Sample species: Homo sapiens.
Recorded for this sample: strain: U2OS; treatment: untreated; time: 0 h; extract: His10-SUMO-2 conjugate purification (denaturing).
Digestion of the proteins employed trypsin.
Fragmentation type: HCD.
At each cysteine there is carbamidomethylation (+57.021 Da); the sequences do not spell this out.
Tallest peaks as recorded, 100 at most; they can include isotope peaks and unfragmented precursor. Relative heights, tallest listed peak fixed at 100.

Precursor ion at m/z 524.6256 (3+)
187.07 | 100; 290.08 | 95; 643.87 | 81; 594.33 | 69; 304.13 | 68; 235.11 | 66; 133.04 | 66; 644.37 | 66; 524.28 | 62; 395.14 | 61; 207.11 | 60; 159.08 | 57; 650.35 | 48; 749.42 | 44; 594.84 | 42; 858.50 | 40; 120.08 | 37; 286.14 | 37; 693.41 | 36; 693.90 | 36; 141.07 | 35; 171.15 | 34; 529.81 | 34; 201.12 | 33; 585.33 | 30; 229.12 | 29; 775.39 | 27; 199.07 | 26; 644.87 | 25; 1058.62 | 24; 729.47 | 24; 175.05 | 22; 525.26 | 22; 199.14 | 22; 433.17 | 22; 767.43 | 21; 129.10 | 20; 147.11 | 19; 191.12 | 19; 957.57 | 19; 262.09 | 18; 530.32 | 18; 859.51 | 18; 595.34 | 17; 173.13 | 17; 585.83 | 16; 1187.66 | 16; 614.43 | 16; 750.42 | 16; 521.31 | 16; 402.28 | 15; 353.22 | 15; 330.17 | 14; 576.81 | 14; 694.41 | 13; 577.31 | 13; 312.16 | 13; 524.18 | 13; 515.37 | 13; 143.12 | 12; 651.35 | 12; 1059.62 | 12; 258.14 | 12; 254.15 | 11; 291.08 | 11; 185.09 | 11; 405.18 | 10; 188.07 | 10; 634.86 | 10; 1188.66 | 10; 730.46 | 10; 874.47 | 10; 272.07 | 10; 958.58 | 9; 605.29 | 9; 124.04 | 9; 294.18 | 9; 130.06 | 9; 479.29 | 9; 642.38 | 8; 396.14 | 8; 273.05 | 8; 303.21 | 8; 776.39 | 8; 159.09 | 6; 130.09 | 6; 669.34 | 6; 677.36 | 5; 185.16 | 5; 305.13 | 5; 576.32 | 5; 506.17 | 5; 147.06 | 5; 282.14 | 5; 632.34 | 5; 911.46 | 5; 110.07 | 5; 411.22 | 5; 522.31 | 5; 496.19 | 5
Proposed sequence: GEVVETVEDVIVRK
Match confidence: 99%
Elemental formula: C68H118N18O24; Error: -1.1 ppm; Explained intensity: 45%; Precursor neutral mass: 1570.855 Da; Order not shown by the fragments: G1-E2
Peak identities: y1 = 147.11 | y2 = 303.21 | y3 = 402.28 | y4 = 515.37 | y5 = 614.43 | y6 = 729.47 | y7 = 858.50 | y8 = 957.57 | y8²⁺ = 479.29 | y9 = 1058.62 | y9²⁺ = 529.81 | y10 = 1187.66 | y10²⁺ = 594.33 | y11²⁺ = 643.87 | y12²⁺ = 693.41 | b2 = 187.07 | b3 = 286.14 | y1-H2O = 129.10 | y1-NH3 = 130.09 | y10-H2O²⁺ = 585.33 | y11-H2O²⁺ = 634.86 | a2 = 159.08 | a3 = 258.14 | internal-VET-H2O = 312.16 | internal-VET = 330.17 | b2+i = 188.07 | y9²⁺+i = 530.32 | y10-H2O²⁺+i = 585.83 | y10²⁺+i = 594.84 | y10²⁺+2i = 595.34 | y11²⁺+i = 644.37 | y11²⁺+2i = 644.87 | y12²⁺+i = 693.90 | y12²⁺+2i = 694.41 | y6+i = 730.46 | y7+i = 859.51 | y8+i = 958.58 | y9+i = 1059.62 | y10+i = 1188.66